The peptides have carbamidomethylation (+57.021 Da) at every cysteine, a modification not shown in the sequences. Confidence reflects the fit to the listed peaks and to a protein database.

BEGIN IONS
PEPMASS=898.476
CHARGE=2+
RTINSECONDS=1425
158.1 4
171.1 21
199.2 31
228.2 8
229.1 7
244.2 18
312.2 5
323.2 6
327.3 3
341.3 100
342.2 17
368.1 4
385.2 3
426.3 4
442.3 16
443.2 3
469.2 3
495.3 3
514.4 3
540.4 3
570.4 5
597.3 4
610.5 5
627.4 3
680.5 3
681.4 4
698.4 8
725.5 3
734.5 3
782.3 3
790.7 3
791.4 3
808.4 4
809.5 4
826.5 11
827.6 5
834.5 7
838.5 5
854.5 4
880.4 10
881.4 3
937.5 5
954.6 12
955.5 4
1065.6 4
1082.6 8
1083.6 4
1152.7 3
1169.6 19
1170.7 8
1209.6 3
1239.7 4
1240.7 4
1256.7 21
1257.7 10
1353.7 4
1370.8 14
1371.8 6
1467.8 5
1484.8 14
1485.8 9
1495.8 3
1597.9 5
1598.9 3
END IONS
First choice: VVINNSSQQQQQTPPK - good
Chemical formula: C75H126N24O27 | Theoretical neutral mass: 1794.9224 Da | Intensity explained: 80% | Bond coverage: 13 of 15 | Protein: Prokaryotic-type class I peptide chain release factors domain-containing protein (Tb10.70.7440, Q38CG3) | Residues: 121-136 | Taxon: Trypanosoma brucei | Neutral mass: 1794.937 Da | Residues whose order the peaks leave open: P15-K16
Peak labels: 244.2 (y2); 341.3 (y3); 442.3 (y4); 570.4 (y5); 698.4 (y6); 826.5 (y7); 954.6 (y8); 1082.6 (y9); 1169.6 (y10); 1256.7 (y11); 1370.8 (y12); 1484.8 (y13); 1597.9 (y14); 199.2 (b2); 312.2 (b3); 426.3 (b4); 540.4 (b5); 627.4 (b6); 323.2 (y3-18); 680.5 (y6-18); 681.4 (y6-17); 808.4 (y7-18); 809.5 (y7-17); 937.5 (y8-17); 1065.6 (y9-17); 1152.7 (y10-17); 1239.7 (y11-17); 1353.7 (y12-17); 1467.8 (y13-17); 610.5 (b6-17); 1209.6 (b11-17); 171.1 (a2); 443.2 (y4 M+1); 827.6 (y7 M+1); 955.5 (y8 M+1); 1083.6 (y9 M+1); 1170.7 (y10 M+1); 1240.7 (y11-17 M+1); 1257.7 (y11 M+1); 1371.8 (y12 M+1); 1485.8 (y13 M+1); 1598.9 (y14 M+1)

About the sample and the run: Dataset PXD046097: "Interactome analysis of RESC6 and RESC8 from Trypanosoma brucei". This sample is of Trypanosoma brucei origin. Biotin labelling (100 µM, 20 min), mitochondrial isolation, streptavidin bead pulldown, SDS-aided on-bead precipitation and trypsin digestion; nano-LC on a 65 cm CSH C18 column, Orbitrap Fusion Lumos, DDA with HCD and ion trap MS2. The sample: strain: procyclic form 29-13; material: mitochondrial extract; extract: streptavidin pulldown of biotinylated proteins; genotype: RESC6-TurboID, RESC14 RNAi. Protease: trypsin. Instrument: Orbitrap Fusion Lumos (fragmentation by HCD). Fragment tolerance: 0.5 m/z.